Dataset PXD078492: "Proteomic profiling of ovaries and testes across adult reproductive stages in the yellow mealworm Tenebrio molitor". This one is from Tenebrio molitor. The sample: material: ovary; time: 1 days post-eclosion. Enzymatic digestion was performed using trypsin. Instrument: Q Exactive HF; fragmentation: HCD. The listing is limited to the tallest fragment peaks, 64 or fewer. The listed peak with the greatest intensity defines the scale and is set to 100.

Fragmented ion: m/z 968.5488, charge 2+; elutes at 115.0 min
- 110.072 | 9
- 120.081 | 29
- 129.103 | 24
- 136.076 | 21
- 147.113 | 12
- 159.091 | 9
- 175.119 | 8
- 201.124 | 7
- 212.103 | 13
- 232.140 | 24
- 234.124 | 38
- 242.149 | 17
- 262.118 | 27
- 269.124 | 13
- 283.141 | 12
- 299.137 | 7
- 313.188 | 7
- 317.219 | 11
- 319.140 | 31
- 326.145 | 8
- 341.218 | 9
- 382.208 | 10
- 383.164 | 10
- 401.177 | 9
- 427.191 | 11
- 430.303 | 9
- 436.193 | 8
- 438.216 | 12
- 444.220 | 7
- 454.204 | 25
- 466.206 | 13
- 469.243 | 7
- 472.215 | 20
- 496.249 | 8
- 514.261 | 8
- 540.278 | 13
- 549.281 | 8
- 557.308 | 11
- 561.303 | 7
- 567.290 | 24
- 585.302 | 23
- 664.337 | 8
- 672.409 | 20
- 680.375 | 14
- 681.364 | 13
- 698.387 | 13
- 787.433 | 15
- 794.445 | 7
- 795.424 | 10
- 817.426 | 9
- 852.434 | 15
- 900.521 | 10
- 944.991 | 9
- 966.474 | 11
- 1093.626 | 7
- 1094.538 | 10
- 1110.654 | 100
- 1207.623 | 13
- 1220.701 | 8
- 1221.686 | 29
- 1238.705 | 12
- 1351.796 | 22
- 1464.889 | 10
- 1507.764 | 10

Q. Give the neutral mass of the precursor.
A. Take the m/z, subtract 1.00728, multiply what remains by 2, and you get 1935.083 Da.

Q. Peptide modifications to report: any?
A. No, none.

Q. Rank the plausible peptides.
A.
1. AGGSAGALLQPLLDNQIGLK [0.99]

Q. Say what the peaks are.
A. [(147.113, "y1"), (317.219, "y3"), (430.303, "y4"), (672.409, "y6"), (787.433, "y7"), (900.521, "y8"), (1110.654, "y10"), (1238.705, "y11"), (1351.796, "y12"), (1464.889, "y13"), (401.177, "b6"), (472.215, "b7"), (585.302, "b8"), (698.387, "b9"), (129.103, "y1-H2O"), (1093.626, "y10-NH3"), (1220.701, "y11-H2O"), (1221.686, "y11-NH3"), (326.145, "b5-H2O"), (383.164, "b6-H2O"), (454.204, "b7-H2O"), (567.290, "b8-H2O"), (680.375, "b9-H2O"), (444.220, "a7"), (557.308, "a8"), (242.149, "internal LQ"), (313.188, "internal AGAL")]

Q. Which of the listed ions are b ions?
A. b6, b7, b8 and b9.

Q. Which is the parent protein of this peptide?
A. C2H2-type domain-containing protein (GEV33_010905, A0A8J6HCI4), residues 848 to 867.

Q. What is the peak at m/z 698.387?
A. The ion at m/z 698.387 is b9, corresponding to the first 9 residues (AGGSAGALL), charge 1+.

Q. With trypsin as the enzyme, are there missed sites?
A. None present.